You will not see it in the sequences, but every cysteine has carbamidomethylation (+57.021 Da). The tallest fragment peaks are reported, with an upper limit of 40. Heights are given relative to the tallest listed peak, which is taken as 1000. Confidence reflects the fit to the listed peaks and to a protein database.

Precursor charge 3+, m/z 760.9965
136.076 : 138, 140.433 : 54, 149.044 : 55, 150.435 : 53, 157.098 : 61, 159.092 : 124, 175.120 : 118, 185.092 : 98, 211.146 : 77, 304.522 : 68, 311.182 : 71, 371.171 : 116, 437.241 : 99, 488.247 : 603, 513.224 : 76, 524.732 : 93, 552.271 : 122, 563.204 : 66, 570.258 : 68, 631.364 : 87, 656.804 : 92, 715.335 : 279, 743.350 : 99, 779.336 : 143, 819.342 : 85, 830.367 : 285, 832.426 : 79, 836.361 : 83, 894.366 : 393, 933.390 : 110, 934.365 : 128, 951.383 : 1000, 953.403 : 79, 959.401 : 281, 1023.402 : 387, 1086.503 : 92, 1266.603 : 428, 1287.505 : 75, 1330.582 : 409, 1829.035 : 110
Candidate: SPWSNTYDPPLEDGSM(+15.99)PSER
Reliability: 90%
Elemental formula: C97H141N25O37S | Precursor error: +1.6 ppm | Bond coverage: 9 of 19 | Neutral mass: 2279.968 Da
Annotation:
mz,ion
175.120,y1+
488.247,y4+
779.336,y7+
894.366,y8+
1023.402,y9+
1330.582,y12+
185.092,b2+
371.171,b3+
836.361,b7+
951.383,b8+
715.335,y7-CH4SO+
830.367,y8-CH4SO+
959.401,y9-CH4SO+
1266.603,y12-CH4SO+
656.804,y12-H2O++
819.342,b7-NH3+
934.365,b8-NH3+
157.098,a2+
211.146,int(PL)
437.241,int(PPLE)
136.076,imm Y
159.092,imm W

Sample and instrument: Species listed for the study: Spodoptera frugiperda and Trichoplusia ni. Conditions of this sample: strain: High Five; material: cells; extract: tryptic peptides, high pH reversed-phase prefractionated; method: MaxQuant Andromeda peak list, HCD FTMS. Proteolysis was carried out with trypsin. Fragment peaks have been charge-reduced to 1+ wherever their charge could be determined.